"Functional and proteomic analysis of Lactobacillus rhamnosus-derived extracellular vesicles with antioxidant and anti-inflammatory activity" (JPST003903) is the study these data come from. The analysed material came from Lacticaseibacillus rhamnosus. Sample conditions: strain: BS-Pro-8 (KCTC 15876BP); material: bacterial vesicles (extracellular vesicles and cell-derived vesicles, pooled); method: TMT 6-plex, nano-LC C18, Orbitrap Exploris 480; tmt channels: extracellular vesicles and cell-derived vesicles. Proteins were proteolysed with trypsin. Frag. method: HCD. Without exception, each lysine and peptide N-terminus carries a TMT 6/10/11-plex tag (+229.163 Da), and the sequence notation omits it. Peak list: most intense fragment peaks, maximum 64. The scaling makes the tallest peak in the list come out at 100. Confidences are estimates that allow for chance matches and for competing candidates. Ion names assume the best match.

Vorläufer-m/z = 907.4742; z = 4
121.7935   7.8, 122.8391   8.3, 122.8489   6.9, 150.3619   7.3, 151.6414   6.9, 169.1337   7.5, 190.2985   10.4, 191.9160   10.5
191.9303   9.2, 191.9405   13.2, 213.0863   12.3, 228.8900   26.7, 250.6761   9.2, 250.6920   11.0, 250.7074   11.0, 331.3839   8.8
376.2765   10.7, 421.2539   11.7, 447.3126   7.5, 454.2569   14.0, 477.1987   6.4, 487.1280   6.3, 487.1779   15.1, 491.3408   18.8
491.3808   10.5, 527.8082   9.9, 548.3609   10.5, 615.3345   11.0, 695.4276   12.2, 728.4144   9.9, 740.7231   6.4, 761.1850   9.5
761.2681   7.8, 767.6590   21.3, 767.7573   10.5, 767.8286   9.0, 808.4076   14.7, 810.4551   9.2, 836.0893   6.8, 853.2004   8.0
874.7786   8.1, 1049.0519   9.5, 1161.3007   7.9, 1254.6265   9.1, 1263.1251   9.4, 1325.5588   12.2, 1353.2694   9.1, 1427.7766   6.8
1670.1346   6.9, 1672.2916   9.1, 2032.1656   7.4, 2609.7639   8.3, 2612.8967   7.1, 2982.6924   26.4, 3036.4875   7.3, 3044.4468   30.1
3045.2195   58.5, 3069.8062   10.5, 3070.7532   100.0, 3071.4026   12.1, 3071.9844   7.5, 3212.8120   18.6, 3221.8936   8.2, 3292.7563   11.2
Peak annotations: y1 +K at 376.2765, y2 +A at 447.3126, y3 +T at 548.3609, y4 +F at 695.4276, y5 +D at 810.4551, y6++ +P at 454.2569, b4 at 615.3345, b5 +I at 728.4144, b21+++ at 808.4076
Sequences that fit:
1. DAAQILNVIAGHDERDSTTADTPVPDFTAK [highly likely, 90%]
Formula: C151[13C]8H254N40[15N]2O54 | Calculated mass: 3625.8630 Da | Mass error: +1.3 ppm | Bond coverage: 9 of 29 | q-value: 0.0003 | Species: Lacticaseibacillus rhamnosus